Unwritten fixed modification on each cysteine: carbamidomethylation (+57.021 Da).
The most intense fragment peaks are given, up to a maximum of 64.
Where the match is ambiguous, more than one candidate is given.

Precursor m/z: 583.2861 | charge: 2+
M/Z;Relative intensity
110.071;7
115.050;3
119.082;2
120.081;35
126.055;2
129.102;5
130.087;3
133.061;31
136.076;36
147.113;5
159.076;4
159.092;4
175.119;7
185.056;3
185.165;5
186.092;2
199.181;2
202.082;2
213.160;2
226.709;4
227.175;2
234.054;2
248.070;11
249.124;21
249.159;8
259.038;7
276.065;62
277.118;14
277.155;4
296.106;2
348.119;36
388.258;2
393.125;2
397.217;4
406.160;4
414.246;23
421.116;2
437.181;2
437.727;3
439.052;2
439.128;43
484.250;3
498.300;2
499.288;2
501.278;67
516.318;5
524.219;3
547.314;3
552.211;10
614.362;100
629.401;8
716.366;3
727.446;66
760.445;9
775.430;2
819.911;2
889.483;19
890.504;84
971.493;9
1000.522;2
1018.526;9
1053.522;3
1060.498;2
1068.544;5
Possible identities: {"DCYLLSPAAR": "secure"}
Chemical formula: C50H80N14O16S | Mass error: -1.8 ppm | Matched intensity: 64% | Cleavages seen: 6 of 9 | Protein match: E3 ubiquitin-protein ligase HERC2 (HERC2, O95714) | Taxon: Homo sapiens | Precursor neutral mass: 1164.558 Da | Residues the ladder does not order: D1-C2, P7-A9
Marked peaks:
  175.119 y(1)
  414.246 y(4)
  501.278 y(5)
  614.362 y(6)
  727.446 y(7)
  890.504 y(8)
  276.065 b(2)
  439.128 b(3)
  552.211 b(4)
  397.217 y(4)-NH3
  484.250 y(5)-NH3
  421.116 b(3)-H2O
  248.070 a(2)
  524.219 a(4)
  199.181 int. LL-CO
  227.175 int. LL
  249.159 int. YL-CO
  277.155 int. YL
  136.076 immonium Y

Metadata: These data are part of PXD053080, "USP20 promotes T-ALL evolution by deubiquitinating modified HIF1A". The specimen is from Homo sapiens. Experimental condition: material: cell lysate immunoprecipitate; genotype: USP20-Flag overexpression; treatment: anti-Flag (USP20-Flag) pull-down. Proteolysis was carried out with trypsin. Acquisition instrument: Orbitrap Exploris 480. Peaks come from MaxQuant's processed lists, in which most multiply charged fragments are given as 1+.